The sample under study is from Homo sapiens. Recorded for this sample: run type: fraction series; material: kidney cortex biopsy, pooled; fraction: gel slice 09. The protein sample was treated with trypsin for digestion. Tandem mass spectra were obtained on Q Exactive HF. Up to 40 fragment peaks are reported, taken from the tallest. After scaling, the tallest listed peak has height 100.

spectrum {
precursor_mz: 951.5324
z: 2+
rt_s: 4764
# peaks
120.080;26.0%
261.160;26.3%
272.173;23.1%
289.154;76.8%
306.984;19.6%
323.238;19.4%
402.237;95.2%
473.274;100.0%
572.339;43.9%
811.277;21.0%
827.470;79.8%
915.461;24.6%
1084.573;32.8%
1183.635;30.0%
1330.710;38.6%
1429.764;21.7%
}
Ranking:
1. [+42.0106]-VFLAVFVEQPTPFLPR	high, 90%
Formula: C94H140N20O22 | Theoretical neutral mass: 1901.0451 Da | Precursor mass error: +2.7 ppm | Explained intensity: 88% | Cleavages seen: 8 of 15 | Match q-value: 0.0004 | Organism: Homo sapiens | Measured neutral mass: 1901.050 Da | Order not fixed by the main ion series: V1-F2, E8-Q9, P10-L14, P15-R16
Fragment ions: imm F at 120.080, a2 at 261.160, y2 at 272.173, b2 at 289.154, b3 at 402.237, b4 at 473.274, b5 at 572.339, y7 at 827.470, y9 at 1084.573, y10 at 1183.635, y11 at 1330.710, y12 at 1429.764